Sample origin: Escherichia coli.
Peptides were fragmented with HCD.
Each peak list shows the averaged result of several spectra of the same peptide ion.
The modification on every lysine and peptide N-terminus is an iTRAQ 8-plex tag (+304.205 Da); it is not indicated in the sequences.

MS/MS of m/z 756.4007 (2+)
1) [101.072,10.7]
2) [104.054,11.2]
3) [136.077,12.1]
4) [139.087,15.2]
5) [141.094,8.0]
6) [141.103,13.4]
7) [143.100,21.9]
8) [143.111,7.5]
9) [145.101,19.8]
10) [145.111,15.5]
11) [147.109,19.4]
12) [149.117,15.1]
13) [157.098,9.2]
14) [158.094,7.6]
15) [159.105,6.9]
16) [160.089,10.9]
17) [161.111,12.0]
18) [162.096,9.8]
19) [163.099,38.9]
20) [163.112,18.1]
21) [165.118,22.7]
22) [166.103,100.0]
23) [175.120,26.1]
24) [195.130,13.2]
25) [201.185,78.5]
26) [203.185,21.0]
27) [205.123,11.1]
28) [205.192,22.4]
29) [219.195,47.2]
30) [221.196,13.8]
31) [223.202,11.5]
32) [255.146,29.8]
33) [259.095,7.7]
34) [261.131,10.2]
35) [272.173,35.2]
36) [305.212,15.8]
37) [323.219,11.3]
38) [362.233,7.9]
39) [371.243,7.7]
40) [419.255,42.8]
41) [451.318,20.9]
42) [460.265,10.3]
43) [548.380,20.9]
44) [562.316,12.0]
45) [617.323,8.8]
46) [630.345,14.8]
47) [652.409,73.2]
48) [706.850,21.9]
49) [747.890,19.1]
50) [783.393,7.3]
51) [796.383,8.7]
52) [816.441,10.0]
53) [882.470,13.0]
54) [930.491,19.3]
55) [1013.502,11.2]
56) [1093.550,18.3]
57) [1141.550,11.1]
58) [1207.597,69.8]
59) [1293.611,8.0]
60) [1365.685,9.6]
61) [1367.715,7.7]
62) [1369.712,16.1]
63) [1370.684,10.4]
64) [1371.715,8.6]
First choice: NYNSVMQVPR
Estimated probability: 99%
Monoisotopic mass: 1510.7869 Da; Share of listed intensity explained: 26%; Protein's organism: Escherichia coli
Annotated peaks:
immonium Q 101.072
immonium M 104.054
immonium Y 136.077
y1-NH3 158.094
y1 175.120
y2-NH3 255.146
y2 272.173
cleaved tag 305.212
y3 371.243
b1 419.255
y5 630.345
precursor-NH3++ 747.890
b4 783.393
y7 816.441
b5 882.470
y8 930.491
b6 1013.502
y9 1093.550
b7 1141.550